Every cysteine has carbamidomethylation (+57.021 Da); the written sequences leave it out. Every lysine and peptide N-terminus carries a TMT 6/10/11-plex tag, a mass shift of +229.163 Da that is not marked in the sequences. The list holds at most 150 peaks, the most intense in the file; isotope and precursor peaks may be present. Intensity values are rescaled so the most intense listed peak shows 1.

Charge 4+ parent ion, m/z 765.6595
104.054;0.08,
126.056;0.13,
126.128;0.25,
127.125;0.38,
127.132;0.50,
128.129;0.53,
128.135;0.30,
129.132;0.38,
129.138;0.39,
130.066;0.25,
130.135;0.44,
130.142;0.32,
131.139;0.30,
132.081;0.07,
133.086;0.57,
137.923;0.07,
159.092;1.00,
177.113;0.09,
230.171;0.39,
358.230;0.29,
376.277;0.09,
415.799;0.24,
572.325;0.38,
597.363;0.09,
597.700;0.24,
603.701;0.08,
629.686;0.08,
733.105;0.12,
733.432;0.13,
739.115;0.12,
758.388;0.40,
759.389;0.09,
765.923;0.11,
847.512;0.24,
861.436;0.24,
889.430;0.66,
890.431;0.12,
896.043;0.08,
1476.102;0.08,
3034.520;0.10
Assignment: QVDEGMWPPPNNLLNQS(ph)PKK (confidence 0.90)
PTMs: phosphorylation on S17
Molecular formula: C125[13C]12H219N31[15N]3O40PS
Bond coverage: 6 of 19
Source protein: SRC kinase signaling inhibitor 1 (Srcin1, Q9QWI6)
Organism: Mus musculus
Observed mass: 3058.609 Da
Residues whose order the peaks leave open: V2-D3, E4-G5, W7-S17, P18-K19
Annotated peaks:
159.092  W immonium
889.430  b6
128.129  tag reporter
127.132  tag reporter
130.135  tag reporter
758.388  b5
129.138  tag reporter
230.171  intact tag
127.125  tag reporter
129.132  tag reporter
572.325  b3
130.142  tag reporter
128.135  tag reporter
131.139  tag reporter
358.230  b1
126.128  tag reporter
861.436  a6
415.799  y3++
890.431  b6 iso1
376.277  y1
759.389  b5 iso1
104.054  M immonium

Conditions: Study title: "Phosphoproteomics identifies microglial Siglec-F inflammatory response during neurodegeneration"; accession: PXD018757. This sample is of Mus musculus origin. Sample conditions: method: TMT labelled, phosphopeptide enrichment, LC-MS/MS. Protein digestion was performed with trypsin. Fragmentation was done with HCD.